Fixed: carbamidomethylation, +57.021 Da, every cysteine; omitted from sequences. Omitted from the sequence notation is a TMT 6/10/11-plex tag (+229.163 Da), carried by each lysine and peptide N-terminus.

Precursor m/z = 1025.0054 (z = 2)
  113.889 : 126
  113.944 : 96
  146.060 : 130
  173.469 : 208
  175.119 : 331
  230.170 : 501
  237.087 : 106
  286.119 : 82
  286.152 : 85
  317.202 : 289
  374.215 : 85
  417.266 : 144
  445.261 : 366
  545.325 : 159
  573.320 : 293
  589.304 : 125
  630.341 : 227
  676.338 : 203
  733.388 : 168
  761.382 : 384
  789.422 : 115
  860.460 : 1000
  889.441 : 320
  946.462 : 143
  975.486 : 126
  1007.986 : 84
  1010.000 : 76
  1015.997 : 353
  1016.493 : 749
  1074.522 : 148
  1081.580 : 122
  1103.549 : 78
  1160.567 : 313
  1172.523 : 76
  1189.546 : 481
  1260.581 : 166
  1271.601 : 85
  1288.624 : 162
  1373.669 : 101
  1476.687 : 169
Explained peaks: y1 = 175.12, cleaved tag = 230.17, y2-17 = 286.15, b1 = 317.20, y3 = 374.22, a2 = 417.27, b2 = 445.26, a3 = 545.33, b3 = 573.32, y5 = 589.30, b4 = 630.34, y6 = 676.34, a5 = 733.39, b5 = 761.38, y7 = 789.42, y8 = 860.46, b6 = 889.44, b7 = 946.46, y9 = 975.49, prec-18(2+) = 1016.00, prec-17(2+) = 1016.49, b8 = 1074.52, y10 = 1103.55, y11 = 1160.57, b9-17 = 1172.52, b9 = 1189.55, b10 = 1260.58, y12-17 = 1271.60, y12 = 1288.62, b11 = 1373.67, y14 = 1476.69
Call: SQQGMQGQDALSSQAQR (99%)
Modifications: only the fixed ones; Formula: C78[13C]4H138N27[15N]O31S; Mass error: +2.7 ppm; Backbone bonds with an ion: 14 of 16; Protein match: RNA polymerase II degradation factor 1 (CTHT_0035110, G0S6P4); Protein's organism: Chaetomium thermophilum; Peptide ends: one end was not made by the enzyme

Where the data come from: Origin (species): Thermochaetoides thermophila. Recorded for this sample: strain: CGMCC 3.17990; material: mycelium; medium: CCM medium; time: 3 days growth; temperature: 30, 50 and 55 °C mixed in one TMT set; fraction: 1. Proteolytic enzyme: trypsin. Tandem mass spectra were obtained on Q Exactive Plus by means of HCD fragmentation.